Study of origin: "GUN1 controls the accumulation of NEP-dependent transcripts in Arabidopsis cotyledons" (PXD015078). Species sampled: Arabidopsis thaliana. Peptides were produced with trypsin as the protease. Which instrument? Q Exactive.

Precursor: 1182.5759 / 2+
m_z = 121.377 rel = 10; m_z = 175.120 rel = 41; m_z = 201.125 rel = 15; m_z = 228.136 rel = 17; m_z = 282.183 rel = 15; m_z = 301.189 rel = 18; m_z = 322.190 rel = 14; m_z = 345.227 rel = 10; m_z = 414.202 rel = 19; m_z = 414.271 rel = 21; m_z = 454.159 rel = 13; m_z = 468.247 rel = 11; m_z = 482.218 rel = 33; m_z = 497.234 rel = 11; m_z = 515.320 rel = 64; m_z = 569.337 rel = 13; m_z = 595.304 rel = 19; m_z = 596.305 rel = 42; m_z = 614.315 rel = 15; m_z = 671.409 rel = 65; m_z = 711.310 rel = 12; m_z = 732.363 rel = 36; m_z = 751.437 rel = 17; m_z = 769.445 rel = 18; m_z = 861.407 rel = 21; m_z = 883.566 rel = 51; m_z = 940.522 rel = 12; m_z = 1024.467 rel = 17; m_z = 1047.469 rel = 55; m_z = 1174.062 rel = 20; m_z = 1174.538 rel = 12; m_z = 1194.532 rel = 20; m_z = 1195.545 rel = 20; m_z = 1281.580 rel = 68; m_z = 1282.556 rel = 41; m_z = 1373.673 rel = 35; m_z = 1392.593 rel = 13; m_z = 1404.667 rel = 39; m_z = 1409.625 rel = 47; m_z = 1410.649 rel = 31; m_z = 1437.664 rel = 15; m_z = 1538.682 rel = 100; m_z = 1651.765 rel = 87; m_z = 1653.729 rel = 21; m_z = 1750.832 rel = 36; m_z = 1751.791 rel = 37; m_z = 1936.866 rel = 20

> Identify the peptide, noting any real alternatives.
VTVQGEVIEQSFGEEHLC(cam)FR
Posterior probability: 99%

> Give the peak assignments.
175.120 y1 | 201.125 b2 | 228.136 VQ internal | 282.183 b3-H2O | 322.190 y2 | 414.202 VQGE internal | 468.247 b5-NH3 | 482.218 y3 | 595.304 y4 | 596.305 b6-H2O | 614.315 b6 | 732.363 y5 | 861.407 y6 | 1024.467 y17-NH3²⁺ | 1047.469 y8 | 1174.062 prec-NH3²⁺ | 1194.532 y9 | 1195.545 y9 isotope | 1281.580 y10 | 1392.593 y11-NH3 | 1409.625 y11 | 1538.682 y12 | 1651.765 y13 | 1750.832 y14 | 1751.791 b16-H2O | 1936.866 y16

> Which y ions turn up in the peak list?
y1, y2, y3, y4, y5, y6, y8, y9, y10, y11, y12, y13, y14 and y16.